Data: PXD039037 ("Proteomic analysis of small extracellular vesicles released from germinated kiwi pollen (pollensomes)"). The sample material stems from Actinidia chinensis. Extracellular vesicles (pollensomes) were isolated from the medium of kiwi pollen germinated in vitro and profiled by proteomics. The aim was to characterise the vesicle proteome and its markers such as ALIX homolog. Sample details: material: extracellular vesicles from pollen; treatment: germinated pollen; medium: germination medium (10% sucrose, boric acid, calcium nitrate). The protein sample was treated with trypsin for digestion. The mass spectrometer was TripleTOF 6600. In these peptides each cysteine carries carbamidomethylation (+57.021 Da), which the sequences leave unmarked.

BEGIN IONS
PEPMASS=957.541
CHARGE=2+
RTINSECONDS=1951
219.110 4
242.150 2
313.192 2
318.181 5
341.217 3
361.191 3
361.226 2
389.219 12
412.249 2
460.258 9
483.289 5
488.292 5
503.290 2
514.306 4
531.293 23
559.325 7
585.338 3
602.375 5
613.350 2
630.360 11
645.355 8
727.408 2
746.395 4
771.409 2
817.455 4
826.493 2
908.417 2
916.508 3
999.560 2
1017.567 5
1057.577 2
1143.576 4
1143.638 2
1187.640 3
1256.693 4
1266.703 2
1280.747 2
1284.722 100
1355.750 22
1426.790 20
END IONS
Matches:
* FAVAVAAPVATVATPSTAAAK (very strong, 99%)
Chemical formula: C87H144N22O26
From protein: 60S acidic ribosomal protein P0 (CEY00_Acc25816, A0A2R6PPQ7)
Location: 278-298
Organism: Actinidia chinensis
Ion assignments: 645.355 y7, 746.395 y8, 817.455 y9, 916.508 y10, 1017.567 y11, 1187.640 y13, 1284.722 y14, 1355.750 y15, 1426.790 y16, 219.110 b2, 318.181 b3, 389.219 b4, 488.292 b5, 559.325 b6, 630.360 b7, 727.408 b8, 826.493 b9, 999.560 y11-H2O, 585.338 y13-H2O++, 1266.703 y14-H2O, 361.226 a4, 242.150 int AVA, 341.217 int AVAV